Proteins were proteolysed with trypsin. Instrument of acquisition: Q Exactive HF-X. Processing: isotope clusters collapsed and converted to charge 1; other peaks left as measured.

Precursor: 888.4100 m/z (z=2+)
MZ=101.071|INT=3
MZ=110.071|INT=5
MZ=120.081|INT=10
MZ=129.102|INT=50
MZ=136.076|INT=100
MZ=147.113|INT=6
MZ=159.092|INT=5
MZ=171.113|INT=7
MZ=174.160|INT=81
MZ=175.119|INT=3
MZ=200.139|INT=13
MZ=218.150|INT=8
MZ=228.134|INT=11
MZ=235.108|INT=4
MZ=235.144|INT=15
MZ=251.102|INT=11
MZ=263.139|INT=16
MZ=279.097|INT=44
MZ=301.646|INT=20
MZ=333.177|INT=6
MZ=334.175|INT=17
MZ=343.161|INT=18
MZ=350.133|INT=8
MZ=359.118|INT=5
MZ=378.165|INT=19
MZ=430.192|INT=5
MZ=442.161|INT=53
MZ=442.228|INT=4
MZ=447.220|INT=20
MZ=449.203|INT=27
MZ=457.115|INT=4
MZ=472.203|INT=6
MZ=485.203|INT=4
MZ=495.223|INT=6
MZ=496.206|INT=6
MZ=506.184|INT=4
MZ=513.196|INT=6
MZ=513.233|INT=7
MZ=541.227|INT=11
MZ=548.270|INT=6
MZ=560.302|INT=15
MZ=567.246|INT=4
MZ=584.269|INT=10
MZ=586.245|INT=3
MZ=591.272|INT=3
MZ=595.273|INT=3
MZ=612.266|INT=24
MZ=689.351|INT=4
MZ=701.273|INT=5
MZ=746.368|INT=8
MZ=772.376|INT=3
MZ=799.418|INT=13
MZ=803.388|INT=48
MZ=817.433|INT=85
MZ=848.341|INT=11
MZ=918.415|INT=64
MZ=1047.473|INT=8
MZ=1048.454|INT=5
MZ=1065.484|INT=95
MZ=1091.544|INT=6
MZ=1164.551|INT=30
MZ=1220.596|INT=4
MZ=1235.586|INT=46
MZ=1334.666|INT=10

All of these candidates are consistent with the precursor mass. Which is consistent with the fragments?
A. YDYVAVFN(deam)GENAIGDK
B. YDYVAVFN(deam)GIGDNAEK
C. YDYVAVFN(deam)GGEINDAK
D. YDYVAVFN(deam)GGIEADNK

C, that is, YDYVAVFN(deam)GGEINDAK. The b and y ions that match come to 12 for A, 12 for B, 17 for C and 14 for D.

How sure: 99%
Annotated peaks: 147.113 y1, 218.150 y2, 333.177 y3, 447.220 y4, 560.302 y5, 689.351 y6, 746.368 y7, 803.388 y8, 918.415 y9, 1065.484 y10, 1164.551 y11, 1235.586 y12, 1334.666 y13, 279.097 b2, 442.161 b3, 541.227 b4, 612.266 b5, 129.102 y1-H2O, 200.139 y2-H2O, 430.192 y4-NH3, 1047.473 y10-H2O, 1048.454 y10-NH3, 251.102 a2, 513.233 a4, 584.269 a5, 171.113 internal-VA, 228.134 internal-IN, 235.144 internal-YV-CO, 263.139 internal-YV, 334.175 internal-YVA, 343.161 internal-IND, 359.118 internal-N(deam)GGE, 378.165 internal-DYV, 449.203 internal-DYVA, 472.203 internal-EIND, 120.081 imm. F, 136.076 imm. Y